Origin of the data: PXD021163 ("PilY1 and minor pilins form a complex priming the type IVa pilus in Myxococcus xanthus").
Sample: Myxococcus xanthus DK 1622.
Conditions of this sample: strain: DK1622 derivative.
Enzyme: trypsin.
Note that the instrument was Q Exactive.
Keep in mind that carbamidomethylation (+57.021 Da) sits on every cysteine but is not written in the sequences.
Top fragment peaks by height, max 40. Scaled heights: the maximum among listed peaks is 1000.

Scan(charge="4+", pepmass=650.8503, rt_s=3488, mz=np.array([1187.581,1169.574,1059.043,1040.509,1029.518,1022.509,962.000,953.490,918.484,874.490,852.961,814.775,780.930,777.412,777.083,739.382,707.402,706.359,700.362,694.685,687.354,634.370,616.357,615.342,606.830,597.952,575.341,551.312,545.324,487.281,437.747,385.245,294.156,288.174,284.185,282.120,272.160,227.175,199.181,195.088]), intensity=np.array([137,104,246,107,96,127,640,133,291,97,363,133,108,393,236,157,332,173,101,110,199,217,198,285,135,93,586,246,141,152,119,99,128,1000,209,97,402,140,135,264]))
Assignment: SAILVGHSMGSFIAQQVALDFPRR (confidence 0.99)
Molecular formula: C116H186N34O32S
Matched intensity: 87%
Bonds covered: 16 of 23
Protein: Hydrolase, alpha/beta fold family (MXAN_0201, Q1DFU0)
Species: Myxococcus xanthus
Measured neutral mass: 2599.372 Da
Order taken from the database: S1-A2, I13-A14, A18-D20, F21-R24
Peak annotations: y4 = 575.341; y4^2 = 288.174; y7 = 874.490; y7^2 = 437.747; y8^2 = 487.281; y9^2 = 551.312; y10^2 = 615.342; y12^2 = 707.402; y13^2 = 780.930; y15^2 = 852.961; y16^2 = 918.484; y17^2 = 962.000; y18^3 = 687.354; y19^2 = 1059.043; y19^3 = 706.359; y20^3 = 739.382; y21^3 = 777.083; y22^3 = 814.775; b3 = 272.160; b4 = 385.245; b10 = 953.490; b11 = 1040.509; b12 = 1187.581; y10-NH3^2 = 606.830; b11-H2O = 1022.509; b12-H2O = 1169.574; internal GH = 195.088; internal IL-CO = 199.181; internal IL = 227.175; internal GHS = 282.120; internal VGH = 294.156; y21^3 13C = 777.412